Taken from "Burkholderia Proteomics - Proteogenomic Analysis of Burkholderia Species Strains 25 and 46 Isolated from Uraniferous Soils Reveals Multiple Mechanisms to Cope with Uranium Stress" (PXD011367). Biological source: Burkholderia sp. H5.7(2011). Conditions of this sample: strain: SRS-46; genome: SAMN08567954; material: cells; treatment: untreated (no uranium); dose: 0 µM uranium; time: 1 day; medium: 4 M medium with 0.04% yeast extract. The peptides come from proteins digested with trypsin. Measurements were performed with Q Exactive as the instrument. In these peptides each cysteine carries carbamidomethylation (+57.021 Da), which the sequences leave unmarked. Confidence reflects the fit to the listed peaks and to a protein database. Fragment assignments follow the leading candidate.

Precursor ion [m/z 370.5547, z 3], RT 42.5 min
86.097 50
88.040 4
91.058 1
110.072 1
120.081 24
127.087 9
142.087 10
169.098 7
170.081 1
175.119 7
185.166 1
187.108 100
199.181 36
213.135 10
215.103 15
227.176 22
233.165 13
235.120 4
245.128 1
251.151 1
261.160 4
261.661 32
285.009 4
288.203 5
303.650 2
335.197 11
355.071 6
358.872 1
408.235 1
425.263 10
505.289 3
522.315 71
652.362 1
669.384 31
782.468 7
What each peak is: 175.119 is y1, 288.203 is y2, 425.263 is y3, 213.135 is y3^2, 522.315 is y4, 261.661 is y4^2, 669.384 is y5, 335.197 is y5^2, 782.468 is y6, 215.103 is b2, 408.235 is y3-17, 505.289 is y4-17, 652.362 is y5-17, 88.040 is a1, 187.108 is a2, 199.181 is internal LL-28, 227.176 is internal LL, 233.165 is internal LF-28, 235.120 is internal PH, 245.128 is internal FP, 251.151 is internal HL, 261.160 is internal LF, 86.097 is imm. L/I, 110.072 is imm. H, 120.081 is imm. F
Suggested sequence: DVLLFPHLR
Confidence: 0.99
Next best: none
Precursor mass error: +2.7 ppm
Bonds covered: 7 of 8
Residues the ladder does not order: D1-V2